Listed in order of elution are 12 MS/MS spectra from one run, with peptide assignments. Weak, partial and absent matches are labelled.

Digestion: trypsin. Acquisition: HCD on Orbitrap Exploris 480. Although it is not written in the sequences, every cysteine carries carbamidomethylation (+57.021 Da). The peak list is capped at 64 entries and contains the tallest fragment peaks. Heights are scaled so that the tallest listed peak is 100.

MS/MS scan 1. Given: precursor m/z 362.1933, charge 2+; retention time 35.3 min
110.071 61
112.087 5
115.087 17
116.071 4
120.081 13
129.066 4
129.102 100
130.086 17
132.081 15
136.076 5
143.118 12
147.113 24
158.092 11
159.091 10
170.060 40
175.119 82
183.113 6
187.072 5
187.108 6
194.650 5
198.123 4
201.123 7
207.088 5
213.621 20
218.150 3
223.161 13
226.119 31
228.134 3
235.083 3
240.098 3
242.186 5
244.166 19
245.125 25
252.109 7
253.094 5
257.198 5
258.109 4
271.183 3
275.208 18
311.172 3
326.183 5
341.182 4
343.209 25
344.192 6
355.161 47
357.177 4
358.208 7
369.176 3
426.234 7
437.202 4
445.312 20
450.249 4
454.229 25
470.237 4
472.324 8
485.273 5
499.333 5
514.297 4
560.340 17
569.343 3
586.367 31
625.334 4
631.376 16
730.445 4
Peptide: unknown

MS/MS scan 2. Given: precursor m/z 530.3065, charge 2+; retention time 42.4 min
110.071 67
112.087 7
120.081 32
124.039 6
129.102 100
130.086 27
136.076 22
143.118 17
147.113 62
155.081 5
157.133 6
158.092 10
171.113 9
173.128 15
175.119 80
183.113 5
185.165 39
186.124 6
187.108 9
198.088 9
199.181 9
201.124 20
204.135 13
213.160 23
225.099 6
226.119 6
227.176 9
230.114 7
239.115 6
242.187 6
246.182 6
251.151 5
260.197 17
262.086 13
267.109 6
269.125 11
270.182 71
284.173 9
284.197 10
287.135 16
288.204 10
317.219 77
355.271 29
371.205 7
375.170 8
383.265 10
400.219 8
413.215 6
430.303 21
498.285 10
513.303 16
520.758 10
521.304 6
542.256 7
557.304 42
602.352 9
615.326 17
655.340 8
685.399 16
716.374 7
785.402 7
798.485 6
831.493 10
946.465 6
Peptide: EVTKGDLLGK, fairly confident, 95%
Fragment ions:
147.11: y(1)
204.14: y(2)
317.22: y(3)
430.30: y(4)
602.35: y(6)
831.49: y(8)
129.10: y(1)-H2O
130.09: y(1)-NH3
186.12: y(2)-H2O
187.11: y(2)-NH3
201.12: a(2)
521.30: precursor-H2O++
284.20: int LLG

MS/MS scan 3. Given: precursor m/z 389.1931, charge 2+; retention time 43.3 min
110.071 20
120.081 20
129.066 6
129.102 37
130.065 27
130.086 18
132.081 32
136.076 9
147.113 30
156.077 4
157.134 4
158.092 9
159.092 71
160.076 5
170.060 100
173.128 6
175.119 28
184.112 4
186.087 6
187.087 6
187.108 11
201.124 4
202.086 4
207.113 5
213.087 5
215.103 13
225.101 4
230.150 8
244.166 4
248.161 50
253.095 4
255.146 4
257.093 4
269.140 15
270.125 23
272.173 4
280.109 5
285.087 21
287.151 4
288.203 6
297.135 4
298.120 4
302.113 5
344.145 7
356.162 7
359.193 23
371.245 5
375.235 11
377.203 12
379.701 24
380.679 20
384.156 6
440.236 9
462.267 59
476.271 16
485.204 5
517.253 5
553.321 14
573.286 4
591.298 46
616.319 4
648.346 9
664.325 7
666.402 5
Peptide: unidentified

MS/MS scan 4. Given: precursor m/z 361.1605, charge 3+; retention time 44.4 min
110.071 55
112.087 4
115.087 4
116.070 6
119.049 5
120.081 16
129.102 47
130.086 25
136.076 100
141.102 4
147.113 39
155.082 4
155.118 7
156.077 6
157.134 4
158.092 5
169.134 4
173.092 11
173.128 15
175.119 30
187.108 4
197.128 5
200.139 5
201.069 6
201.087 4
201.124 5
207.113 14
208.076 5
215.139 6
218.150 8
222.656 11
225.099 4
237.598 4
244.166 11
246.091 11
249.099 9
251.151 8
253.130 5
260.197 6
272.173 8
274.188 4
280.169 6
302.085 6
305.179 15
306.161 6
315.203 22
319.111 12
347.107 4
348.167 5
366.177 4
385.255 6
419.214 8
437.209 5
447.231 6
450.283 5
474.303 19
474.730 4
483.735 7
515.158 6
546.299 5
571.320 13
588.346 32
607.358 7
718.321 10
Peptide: unassigned

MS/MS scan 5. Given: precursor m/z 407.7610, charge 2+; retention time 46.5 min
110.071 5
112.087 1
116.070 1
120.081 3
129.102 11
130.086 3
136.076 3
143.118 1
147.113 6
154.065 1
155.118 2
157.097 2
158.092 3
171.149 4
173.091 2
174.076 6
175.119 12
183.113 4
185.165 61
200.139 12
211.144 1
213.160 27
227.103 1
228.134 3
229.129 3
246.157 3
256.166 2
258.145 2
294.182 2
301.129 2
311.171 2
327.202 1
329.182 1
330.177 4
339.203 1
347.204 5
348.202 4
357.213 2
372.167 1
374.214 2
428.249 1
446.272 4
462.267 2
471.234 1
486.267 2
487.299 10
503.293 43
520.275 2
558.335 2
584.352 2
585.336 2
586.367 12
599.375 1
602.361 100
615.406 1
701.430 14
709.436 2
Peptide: IVVGVTAR, confident, 99%
Fragment ions:
175.12: y(1)
246.16: y(2)
347.20: y(3)
446.27: y(4)
503.29: y(5)
602.36: y(6)
701.43: y(7)
213.16: b(2)
158.09: y(1)-NH3
229.13: y(2)-NH3
330.18: y(3)-NH3
486.27: y(5)-NH3
584.35: y(6)-H2O
585.34: y(6)-NH3
185.17: a(2)
129.10: int VG-CO
157.10: int VG
173.09: int TA
256.17: int VVG
258.15: int GVT
329.18: int GVTA
357.21: int VGVT
112.09: immonium R-NH3

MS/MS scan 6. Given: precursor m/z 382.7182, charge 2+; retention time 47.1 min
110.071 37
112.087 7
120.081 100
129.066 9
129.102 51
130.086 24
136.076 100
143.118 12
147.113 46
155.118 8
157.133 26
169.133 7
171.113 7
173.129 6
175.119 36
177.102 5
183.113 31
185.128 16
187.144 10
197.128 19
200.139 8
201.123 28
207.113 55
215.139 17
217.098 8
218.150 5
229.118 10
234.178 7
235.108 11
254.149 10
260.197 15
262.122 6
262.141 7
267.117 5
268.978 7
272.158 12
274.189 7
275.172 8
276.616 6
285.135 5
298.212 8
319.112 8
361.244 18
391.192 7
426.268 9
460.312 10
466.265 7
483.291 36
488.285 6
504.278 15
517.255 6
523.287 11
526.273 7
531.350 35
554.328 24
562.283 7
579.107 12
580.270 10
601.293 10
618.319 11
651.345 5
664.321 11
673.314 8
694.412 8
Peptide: unknown

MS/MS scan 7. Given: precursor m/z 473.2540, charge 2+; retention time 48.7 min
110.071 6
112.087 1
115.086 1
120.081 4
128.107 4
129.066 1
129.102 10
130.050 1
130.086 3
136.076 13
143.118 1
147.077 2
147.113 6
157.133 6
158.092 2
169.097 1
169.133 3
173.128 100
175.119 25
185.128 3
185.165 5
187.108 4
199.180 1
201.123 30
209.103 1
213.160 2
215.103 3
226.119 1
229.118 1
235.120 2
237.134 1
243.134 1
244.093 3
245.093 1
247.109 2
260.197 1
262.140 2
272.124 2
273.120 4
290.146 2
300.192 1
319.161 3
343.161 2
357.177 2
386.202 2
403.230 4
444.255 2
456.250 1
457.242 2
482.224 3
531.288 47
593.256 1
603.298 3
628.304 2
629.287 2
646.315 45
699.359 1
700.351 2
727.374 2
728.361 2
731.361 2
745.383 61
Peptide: SIVDGAIDR, fairly confident, 95%
Fragment ions:
175.12: y(1)
290.15: y(2)
403.23: y(3)
531.29: y(5)
646.32: y(6)
745.38: y(7)
201.12: b(2)
300.19: b(3)
158.09: y(1)-NH3
273.12: y(2)-NH3
386.20: y(3)-NH3
457.24: y(4)-NH3
628.30: y(6)-H2O
629.29: y(6)-NH3
727.37: y(7)-H2O
728.36: y(7)-NH3
173.13: a(2)
129.07: int GA
157.13: int AI-CO
185.13: int AI
185.17: int IV-CO
187.11: int VD-CO
213.16: int IV
215.10: int VD
229.12: int ID
244.09: int DGA
272.12: int VDG
343.16: int VDGA
357.18: int DGAI
112.09: immonium R-NH3

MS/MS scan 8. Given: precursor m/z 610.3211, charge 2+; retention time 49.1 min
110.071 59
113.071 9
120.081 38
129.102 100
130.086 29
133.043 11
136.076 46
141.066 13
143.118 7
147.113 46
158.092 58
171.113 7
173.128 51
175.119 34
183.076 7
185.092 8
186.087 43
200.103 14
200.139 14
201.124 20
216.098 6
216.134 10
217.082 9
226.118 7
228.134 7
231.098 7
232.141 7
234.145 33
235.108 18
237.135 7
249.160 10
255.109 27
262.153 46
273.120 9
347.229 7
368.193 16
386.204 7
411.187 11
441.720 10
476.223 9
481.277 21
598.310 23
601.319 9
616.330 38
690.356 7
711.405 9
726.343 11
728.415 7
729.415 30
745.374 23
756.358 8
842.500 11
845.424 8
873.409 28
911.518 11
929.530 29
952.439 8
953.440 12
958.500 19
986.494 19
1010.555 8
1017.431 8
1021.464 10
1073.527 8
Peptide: EEPRDVFLSK, leaning, 80%
Fragment ions:
147.11: y(1)
234.15: y(2)
347.23: y(3)
481.28: y(8)++
726.34: b(6)
873.41: b(7)
986.49: b(8)
1073.53: b(9)
129.10: y(1)-H2O
130.09: y(1)-NH3
216.13: y(2)-H2O
231.10: a(2)
958.50: a(8)
601.32: precursor-H2O++
120.08: immonium F

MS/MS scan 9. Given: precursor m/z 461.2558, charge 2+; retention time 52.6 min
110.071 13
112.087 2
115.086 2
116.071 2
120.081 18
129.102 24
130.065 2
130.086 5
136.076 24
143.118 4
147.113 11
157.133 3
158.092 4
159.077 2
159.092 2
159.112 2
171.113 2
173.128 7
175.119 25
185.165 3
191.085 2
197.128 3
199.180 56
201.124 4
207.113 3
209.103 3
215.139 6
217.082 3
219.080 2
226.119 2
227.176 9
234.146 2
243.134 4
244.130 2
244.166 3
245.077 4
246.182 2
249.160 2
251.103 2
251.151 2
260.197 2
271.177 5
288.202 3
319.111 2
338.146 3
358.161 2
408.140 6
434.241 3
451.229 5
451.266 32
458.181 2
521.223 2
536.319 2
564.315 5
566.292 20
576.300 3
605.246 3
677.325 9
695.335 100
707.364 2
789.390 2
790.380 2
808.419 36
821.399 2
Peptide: IIEDYIR, fairly confident, 95%
Fragment ions:
175.12: y(1)
288.20: y(2)
451.27: y(3)
566.29: y(4)
695.34: y(5)
808.42: y(6)
227.18: b(2)
158.09: y(1)-NH3
271.18: y(2)-NH3
434.24: y(3)-NH3
677.33: y(5)-H2O
199.18: a(2)
215.14: int IE-CO
217.08: int ED-CO
243.13: int IE
245.08: int ED
358.16: int IED
408.14: int EDY
521.22: int IEDY
112.09: immonium R-NH3
136.08: immonium Y

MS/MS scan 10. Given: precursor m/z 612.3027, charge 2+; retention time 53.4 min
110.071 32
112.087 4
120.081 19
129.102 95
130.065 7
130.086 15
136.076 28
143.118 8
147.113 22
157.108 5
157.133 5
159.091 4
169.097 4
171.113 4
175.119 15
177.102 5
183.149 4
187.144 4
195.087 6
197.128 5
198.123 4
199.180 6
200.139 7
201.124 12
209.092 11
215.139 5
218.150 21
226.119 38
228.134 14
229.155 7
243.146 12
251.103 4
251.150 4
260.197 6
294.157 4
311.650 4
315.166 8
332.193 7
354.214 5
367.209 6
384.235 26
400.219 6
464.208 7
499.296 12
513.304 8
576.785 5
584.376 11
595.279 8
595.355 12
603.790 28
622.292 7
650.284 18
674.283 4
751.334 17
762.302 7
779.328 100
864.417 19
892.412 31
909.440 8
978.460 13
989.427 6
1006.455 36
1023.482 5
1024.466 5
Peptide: RCFWEINKA, fairly confident, 90%
Fragment ions:
218.15: y(2)
332.19: y(3)
464.21: b(3)
650.28: b(4)
779.33: b(5)
892.41: b(6)
1006.46: b(7)
200.14: y(2)-H2O
201.12: y(2)-NH3
315.17: y(3)-NH3
762.30: b(5)-NH3
989.43: b(7)-NH3
622.29: a(4)
751.33: a(5)
864.42: a(6)
978.46: a(7)
603.79: precursor-NH3++
112.09: immonium R-NH3
120.08: immonium F
159.09: immonium W

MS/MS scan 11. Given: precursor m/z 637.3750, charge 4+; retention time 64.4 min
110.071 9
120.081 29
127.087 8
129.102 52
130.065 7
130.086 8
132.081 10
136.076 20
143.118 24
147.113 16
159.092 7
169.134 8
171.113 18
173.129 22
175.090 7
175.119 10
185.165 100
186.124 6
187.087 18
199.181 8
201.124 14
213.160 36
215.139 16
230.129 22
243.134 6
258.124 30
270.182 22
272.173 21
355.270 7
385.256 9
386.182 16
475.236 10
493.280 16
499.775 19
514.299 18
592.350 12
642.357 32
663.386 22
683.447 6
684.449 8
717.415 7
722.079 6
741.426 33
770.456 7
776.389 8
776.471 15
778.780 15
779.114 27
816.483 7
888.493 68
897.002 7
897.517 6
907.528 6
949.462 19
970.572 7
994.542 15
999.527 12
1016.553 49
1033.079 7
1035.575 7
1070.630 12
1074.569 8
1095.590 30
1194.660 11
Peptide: unassigned
Several fragments fit a peptide of similar m/z: AWQFVQELPR [z=2] - y(1) 175.12, b(2) 258.12, y(2) 272.17, y(3) 385.26, b(3) 386.18, y(4) 514.30, y(5) 642.36, y(6) 741.43, y(7) 888.49, y(8) 1016.55

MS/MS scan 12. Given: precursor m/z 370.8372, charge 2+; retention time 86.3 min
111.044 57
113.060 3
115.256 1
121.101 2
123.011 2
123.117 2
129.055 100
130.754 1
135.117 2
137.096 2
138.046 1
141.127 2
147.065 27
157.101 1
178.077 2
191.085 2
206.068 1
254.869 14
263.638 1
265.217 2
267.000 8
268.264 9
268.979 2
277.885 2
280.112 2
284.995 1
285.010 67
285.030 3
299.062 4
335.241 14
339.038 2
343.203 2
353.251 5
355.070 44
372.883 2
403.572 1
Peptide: not identified